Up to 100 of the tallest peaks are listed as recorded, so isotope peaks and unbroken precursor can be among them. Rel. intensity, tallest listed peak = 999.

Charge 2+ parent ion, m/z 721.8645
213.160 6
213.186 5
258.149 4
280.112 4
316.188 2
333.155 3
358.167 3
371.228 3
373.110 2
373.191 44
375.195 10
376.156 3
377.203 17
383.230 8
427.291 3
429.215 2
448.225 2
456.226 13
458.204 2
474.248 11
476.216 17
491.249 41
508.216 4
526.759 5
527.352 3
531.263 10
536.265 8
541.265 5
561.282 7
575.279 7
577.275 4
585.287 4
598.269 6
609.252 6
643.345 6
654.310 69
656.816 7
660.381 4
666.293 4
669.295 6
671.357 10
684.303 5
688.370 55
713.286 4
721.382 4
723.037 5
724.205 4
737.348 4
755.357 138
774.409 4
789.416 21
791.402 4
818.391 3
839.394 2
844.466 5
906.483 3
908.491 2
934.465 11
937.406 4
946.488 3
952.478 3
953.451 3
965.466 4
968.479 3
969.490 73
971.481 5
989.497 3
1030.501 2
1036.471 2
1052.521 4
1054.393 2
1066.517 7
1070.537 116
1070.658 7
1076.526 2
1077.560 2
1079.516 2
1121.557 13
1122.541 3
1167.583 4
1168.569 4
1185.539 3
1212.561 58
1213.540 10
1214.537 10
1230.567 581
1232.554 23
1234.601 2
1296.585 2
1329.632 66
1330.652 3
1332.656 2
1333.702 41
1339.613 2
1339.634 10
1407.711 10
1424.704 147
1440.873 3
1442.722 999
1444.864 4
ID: LVC[+57.0215]TK[+86.0368]TYNTEK
Reliability: 90%
Precursor mass error: +1.5 ppm; Matched intensity: 82%; Cleavages seen: 8 of 10; Taxon: Mus musculus; Observed mass: 1441.714 Da
Interpreted peaks:
1442.722  precursor
1230.567  y(9)
755.357  y(6)
1070.537  y(8)
969.490  y(7)
654.310  y(5)
1329.632  y(10)
1212.561  y(9)-H2O
688.370  b(5)
373.191  b(3)
491.249  y(4)
789.416  b(6)
377.203  y(3)
476.216  int. C[+57.0215]TK[+86.0368]
456.226  b(4)-H2O
934.465  b(7)-H2O
1214.537  y(9)-NH3 isotope
1213.540  y(9)-NH3
575.279  b(9)-H2O++
1066.517  b(8)
213.160  b(2)
258.149  y(2)-H2O
1052.521  y(8)-H2O
737.348  y(6)-H2O
952.478  b(7)
458.204  int. C[+57.0215]TK[+86.0368]-H2O
316.188  int. TK[+86.0368]

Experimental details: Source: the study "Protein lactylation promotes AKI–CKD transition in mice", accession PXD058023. The material is from Mus musculus. Conditions of this sample: material: kidney. Proteolysis was carried out with trypsin. MS instrument: timsTOF Pro. Fragment peaks have been charge-reduced to 1+ wherever their charge could be determined.